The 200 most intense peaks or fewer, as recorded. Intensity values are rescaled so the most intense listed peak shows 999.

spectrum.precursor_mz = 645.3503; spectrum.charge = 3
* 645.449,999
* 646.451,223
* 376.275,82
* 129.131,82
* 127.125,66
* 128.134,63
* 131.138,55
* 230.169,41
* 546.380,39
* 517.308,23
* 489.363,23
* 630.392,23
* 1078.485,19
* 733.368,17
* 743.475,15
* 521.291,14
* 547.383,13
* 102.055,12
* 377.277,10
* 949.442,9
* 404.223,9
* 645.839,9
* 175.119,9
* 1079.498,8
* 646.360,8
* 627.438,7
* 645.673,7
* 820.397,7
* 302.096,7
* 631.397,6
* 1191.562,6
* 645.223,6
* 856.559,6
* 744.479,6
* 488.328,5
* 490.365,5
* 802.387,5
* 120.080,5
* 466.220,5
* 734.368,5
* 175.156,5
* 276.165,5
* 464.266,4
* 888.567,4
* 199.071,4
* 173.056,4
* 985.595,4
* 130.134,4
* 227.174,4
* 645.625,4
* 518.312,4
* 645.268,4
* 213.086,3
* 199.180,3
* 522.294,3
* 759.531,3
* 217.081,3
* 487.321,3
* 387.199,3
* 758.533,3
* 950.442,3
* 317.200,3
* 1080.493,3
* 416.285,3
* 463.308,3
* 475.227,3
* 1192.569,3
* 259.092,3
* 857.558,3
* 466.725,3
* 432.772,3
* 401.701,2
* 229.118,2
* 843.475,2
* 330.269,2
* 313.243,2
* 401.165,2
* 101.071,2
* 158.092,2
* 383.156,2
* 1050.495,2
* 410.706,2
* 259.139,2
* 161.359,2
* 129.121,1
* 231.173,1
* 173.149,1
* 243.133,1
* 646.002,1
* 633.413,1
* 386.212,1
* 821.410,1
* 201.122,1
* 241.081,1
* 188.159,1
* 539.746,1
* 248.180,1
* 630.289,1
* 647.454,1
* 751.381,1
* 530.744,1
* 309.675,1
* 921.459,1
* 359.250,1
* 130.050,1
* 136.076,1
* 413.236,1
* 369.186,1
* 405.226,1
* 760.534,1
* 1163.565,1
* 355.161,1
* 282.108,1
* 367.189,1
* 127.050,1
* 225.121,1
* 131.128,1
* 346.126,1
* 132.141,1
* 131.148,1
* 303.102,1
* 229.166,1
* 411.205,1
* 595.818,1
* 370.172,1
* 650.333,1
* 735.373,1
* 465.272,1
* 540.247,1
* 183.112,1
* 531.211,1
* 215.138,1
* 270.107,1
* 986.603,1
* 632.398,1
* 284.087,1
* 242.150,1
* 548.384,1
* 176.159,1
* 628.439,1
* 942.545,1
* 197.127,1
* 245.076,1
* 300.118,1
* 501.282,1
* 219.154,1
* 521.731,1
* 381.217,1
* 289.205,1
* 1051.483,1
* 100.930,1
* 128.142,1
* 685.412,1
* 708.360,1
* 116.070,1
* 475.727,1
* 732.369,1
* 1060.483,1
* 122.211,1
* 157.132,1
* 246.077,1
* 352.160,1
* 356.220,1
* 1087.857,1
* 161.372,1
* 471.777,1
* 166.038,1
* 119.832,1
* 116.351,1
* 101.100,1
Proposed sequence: [TMT6plex]-SFGPDSEELLLLQTR, almost certain, 99%
PTMs: a TMT 6/10/11-plex tag on the N-terminus; Molecular formula: C83[13C]4H141N20[15N]O28; Theoretical neutral mass: 1933.0359 Da; Precursor mass error: -3.6 ppm; Protein match: Alginate export family protein (D0Y83_01355, A0A5P6NA78); Protein's organism: Qipengyuania flava; Measured neutral mass: 1933.029 Da
Interpreted peaks:
| m/z | ion |
|---|---|
| 129.131 | tag reporter |
| 127.125 | tag reporter |
| 128.134 | tag reporter |
| 131.138 | tag reporter |
| 230.169 | cleaved tag |
| 517.308 | y4 |
| 630.392 | y5 |
| 1078.485 | b8 |
| 733.368 | b5 |
| 743.475 | y6 |
| 521.291 | b3 |
| 102.055 | E immonium |
| 949.442 | b7 |
| 404.223 | y3 |
| 175.119 | y1 |
| 820.397 | b6 |
| 631.397 | y5 M+1 |
| 1191.562 | b9 |
| 856.559 | y7 |
| 744.479 | y6 M+1 |
| 802.387 | b6-H2O |
| 120.080 | F immonium |
| 734.368 | b5 M+1 |
| 276.165 | y2 |
| 464.266 | b2 |
| 985.595 | y8 |
| 130.134 | tag reporter |
| 518.312 | y4 M+1 |
| 522.294 | b3 M+1 |
| 387.199 | y3-NH3 |
| 950.442 | b7 M+1 |
| 317.200 | b1 |
| 1192.569 | b9 M+1 |
| 857.558 | y7 M+1 |
| 101.071 | Q immonium |
| 158.092 | y1-NH3 |
| 1050.495 | a8 |
| 259.139 | y2-NH3 |
| 231.173 | cleaved tag M+1 |
| 386.212 | y3-H2O |
| 405.226 | y3 M+1 |
| 1163.565 | a9 |
| 282.108 | internal-PDS-H2O |
| 346.126 | internal-SEE |
| 132.141 | tag reporter M+1 |
| 131.148 | tag reporter |
| 650.333 | y11-NH3(2+) |
| 735.373 | b5 M+2 |
| 465.272 | b2 M+1 |
| 270.107 | internal-GPD |
| 986.603 | y8 M+1 |
| 632.398 | y5 M+2 |
| 300.118 | internal-PDS |
| 289.205 | a1 |
| 128.142 | tag reporter |
| 1060.483 | b8-H2O |

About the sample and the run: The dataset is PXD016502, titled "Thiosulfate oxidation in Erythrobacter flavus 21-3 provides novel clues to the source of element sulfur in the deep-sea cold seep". Sample from Qipengyuania flava. Conditions of this sample: strain: 21-3; genome: CP032228; material: cells; genotype: wild type; medium: 2216E marine broth in artificial seawater. The digestion used trypsin. Measured on Q Exactive Plus (HCD).